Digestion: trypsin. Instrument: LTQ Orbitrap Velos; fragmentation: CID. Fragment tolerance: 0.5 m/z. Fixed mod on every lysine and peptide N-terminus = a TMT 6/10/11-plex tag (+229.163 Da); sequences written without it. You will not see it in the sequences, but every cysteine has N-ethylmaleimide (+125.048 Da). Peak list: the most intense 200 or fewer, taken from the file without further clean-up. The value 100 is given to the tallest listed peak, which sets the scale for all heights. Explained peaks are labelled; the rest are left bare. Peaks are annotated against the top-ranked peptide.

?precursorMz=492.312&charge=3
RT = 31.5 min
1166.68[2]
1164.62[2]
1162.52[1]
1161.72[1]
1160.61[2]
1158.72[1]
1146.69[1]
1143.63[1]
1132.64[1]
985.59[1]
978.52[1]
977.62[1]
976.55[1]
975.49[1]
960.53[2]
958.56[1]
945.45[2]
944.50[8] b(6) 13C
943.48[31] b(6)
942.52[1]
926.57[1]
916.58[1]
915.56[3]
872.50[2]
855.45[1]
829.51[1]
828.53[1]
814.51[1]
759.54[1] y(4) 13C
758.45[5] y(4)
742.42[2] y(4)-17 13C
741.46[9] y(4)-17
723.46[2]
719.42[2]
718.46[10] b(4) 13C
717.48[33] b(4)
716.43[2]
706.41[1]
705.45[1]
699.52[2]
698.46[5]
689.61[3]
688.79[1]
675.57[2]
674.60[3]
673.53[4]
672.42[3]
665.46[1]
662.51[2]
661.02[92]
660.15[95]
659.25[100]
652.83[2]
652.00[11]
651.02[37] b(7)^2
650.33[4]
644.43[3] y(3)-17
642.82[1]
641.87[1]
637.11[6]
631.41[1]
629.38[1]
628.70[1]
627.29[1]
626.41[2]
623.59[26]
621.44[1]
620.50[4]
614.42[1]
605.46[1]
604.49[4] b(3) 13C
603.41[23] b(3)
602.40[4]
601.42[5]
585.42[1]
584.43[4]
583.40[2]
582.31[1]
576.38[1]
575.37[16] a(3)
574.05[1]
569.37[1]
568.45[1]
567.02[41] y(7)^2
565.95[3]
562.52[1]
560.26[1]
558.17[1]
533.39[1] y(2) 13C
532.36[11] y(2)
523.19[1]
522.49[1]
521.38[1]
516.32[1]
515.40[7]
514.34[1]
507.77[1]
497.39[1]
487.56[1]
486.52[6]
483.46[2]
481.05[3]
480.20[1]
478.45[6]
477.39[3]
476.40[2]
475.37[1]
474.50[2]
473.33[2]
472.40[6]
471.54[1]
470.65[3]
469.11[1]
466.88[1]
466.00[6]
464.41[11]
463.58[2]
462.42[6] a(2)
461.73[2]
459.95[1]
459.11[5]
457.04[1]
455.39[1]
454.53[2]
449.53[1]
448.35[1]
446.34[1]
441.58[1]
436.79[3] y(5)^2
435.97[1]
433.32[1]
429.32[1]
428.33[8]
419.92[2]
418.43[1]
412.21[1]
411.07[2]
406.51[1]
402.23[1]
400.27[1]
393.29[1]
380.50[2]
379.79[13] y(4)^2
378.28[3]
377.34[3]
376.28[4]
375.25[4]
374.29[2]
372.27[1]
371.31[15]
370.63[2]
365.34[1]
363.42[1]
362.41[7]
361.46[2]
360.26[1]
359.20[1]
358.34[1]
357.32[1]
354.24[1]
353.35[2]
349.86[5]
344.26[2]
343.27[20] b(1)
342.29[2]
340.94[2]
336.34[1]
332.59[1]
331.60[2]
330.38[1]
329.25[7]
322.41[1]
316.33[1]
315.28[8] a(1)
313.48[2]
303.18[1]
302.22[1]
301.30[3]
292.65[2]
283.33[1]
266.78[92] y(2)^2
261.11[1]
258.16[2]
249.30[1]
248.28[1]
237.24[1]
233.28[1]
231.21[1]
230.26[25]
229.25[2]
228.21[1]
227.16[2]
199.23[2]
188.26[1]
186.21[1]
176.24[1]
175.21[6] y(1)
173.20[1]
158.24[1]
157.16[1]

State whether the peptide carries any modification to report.
No.

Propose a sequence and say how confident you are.
IFLNPEKR [0.99]

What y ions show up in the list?
y1, y2, y4, y5 and y7.

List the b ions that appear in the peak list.
b1, b3, b4, b6 and b7.